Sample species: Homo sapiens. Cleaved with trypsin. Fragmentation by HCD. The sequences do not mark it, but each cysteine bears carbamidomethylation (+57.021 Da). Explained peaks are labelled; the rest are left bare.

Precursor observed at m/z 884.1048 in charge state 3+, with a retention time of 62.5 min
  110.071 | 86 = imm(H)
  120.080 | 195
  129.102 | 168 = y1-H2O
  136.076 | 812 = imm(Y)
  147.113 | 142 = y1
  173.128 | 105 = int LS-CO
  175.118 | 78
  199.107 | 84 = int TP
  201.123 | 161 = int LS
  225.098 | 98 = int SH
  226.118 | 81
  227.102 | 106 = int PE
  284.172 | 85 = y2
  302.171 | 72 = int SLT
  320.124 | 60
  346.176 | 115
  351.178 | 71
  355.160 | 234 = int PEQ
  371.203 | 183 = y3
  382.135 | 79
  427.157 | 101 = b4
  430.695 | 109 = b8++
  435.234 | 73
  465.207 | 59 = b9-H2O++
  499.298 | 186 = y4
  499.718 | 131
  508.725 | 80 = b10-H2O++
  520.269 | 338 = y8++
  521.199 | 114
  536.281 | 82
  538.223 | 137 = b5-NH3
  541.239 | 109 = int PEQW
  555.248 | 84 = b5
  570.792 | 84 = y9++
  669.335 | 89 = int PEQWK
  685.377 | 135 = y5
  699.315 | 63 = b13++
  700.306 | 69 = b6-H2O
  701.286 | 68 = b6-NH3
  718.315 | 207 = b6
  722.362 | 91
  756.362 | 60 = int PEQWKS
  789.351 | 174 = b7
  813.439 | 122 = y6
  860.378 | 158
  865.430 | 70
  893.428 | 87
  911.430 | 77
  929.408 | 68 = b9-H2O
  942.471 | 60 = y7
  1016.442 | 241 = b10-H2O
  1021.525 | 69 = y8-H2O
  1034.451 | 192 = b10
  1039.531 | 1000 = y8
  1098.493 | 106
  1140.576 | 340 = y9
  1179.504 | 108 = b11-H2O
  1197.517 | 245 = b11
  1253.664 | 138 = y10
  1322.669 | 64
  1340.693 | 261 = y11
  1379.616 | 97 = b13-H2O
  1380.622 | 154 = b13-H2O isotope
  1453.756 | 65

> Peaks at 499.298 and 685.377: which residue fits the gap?
The gap equals 186.079 and corresponds to tryptophan (W), which has a residue mass of 186.079.

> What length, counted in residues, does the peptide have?
Residues: 23.

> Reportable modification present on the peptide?
Yes, it bears cyclisation to pyroglutamate on the N-terminus.

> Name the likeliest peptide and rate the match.
1) [Gln->pyro-Glu]-QSNNKYAASSYLSLTPEQWKSHK (confident, 99%)

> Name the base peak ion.
The peak at m/z 1039.531 is the ion y8, which here means the last 8 residues (PEQWKSHK), charge 1+.